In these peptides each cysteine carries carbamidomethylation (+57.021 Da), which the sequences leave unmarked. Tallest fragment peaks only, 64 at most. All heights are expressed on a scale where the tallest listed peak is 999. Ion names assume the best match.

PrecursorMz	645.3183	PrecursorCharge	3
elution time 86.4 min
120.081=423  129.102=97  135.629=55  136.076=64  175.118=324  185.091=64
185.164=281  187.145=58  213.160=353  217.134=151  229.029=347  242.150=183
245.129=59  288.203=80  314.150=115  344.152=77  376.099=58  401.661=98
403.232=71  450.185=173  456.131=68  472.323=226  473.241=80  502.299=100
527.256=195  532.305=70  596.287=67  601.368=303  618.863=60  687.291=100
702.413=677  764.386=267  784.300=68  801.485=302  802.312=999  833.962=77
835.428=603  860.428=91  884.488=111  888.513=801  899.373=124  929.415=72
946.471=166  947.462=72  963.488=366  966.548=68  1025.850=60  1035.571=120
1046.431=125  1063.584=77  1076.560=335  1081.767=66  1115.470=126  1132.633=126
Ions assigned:
| m/z | ion |
|---|---|
| 120.081 | imm(F) |
| 175.118 | y1 |
| 185.091 | internal PS |
| 217.134 | internal PF-28 |
| 245.129 | internal PF |
| 288.203 | y2 |
| 344.152 | b6^2 |
| 401.661 | b7^2 |
| 450.185 | b8^2 |
| 472.323 | y4 |
| 527.256 | b5 |
| 601.368 | y5 |
| 687.291 | b6 |
| 702.413 | y6 |
| 784.300 | b7-18 |
| 801.485 | y7 |
| 802.312 | b7 |
| 888.513 | y8 |
| 899.373 | b8 |
| 1035.571 | y9 |
| 1046.431 | b9 |
| 1115.470 | b10-18 |
| 1132.633 | y10 |
Candidates:
1. RPSAN(deam)CDPFSVTEALIR, probability 0.95
Mods: deamidation on N5 | Calculated mass: 1932.9364 Da | Matched intensity: 56% | Cleavages seen: 11 of 16 | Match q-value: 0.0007 | Protein match: Glutamine synthetase (GLUL, P15104) | Protein positions: 341-357 | Measured neutral mass: 1932.933 Da | Residues the ladder does not order: R1-N5, A14-L15

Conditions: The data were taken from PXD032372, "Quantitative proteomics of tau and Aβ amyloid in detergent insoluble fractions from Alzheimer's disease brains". This sample is of Homo sapiens origin. Sample conditions: material: frontal cortex; clinical group: Alzheimer's disease. Proteins were digested with trypsin. Which instrument and fragmentation? Orbitrap Eclipse and HCD.